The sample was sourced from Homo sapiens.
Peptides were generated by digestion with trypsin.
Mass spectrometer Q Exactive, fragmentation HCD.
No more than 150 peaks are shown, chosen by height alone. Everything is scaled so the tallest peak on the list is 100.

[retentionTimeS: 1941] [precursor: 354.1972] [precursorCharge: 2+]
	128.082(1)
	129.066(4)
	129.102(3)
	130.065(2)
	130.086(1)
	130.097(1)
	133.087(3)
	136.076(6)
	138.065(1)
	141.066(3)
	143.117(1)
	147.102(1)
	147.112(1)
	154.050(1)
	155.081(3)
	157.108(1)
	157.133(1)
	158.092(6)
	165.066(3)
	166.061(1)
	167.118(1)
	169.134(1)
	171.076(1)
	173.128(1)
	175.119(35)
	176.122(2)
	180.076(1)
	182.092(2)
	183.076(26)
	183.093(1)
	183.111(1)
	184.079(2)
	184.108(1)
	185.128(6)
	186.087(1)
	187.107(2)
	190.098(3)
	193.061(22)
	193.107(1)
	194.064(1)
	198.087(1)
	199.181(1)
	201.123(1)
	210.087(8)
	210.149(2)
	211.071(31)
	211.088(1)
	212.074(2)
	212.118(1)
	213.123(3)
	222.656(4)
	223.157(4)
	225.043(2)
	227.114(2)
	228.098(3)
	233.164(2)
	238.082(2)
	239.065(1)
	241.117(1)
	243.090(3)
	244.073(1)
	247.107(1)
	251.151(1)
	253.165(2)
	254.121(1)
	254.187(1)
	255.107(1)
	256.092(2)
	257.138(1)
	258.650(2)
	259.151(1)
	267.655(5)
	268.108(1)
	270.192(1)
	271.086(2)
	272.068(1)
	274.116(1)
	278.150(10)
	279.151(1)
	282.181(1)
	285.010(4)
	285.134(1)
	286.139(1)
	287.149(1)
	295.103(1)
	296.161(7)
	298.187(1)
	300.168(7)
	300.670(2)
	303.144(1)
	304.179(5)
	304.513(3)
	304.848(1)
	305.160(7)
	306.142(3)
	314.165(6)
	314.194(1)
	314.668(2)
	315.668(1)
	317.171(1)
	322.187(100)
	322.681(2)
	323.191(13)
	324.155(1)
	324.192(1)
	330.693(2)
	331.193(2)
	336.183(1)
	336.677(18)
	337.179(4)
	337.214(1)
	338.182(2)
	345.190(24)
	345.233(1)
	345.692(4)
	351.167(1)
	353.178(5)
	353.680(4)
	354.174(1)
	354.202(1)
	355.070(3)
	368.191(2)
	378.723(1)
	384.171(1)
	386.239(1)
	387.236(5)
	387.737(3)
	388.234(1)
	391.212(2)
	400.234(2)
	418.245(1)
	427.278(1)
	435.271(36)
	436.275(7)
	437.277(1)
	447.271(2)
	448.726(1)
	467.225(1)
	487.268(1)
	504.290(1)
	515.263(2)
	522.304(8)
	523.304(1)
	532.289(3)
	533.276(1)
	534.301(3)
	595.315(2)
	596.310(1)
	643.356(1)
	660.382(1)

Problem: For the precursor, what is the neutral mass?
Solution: The m/z less the proton mass (1.00728), all multiplied by 2, is 706.380 Da.

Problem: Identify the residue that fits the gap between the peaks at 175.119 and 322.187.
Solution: Gap: 147.068 | Match: phenylalanine (F) | Residue mass: 147.068

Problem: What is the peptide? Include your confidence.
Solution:
* AGGTVFR	good, 90%

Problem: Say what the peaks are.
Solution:
m/z 175.119: y1
m/z 322.187: y2
m/z 522.304: y4
m/z 129.066: b2
m/z 186.087: b3
m/z 533.276: b6
m/z 157.108: y1-H2O
m/z 304.179: y2-H2O
m/z 305.160: y2-NH3
m/z 504.290: y4-H2O
m/z 368.191: b5-H2O
m/z 515.263: b6-H2O
m/z 158.092: a3
m/z 345.190: parent-H2O++
m/z 173.128: TV-CO internal
m/z 183.111: TV-H2O internal
m/z 201.123: TV internal
m/z 176.122: y1 M+1
m/z 323.191: y2 M+1
m/z 324.192: y2 M+2
m/z 345.692: parent-H2O++ M+1
m/z 523.304: y4 M+1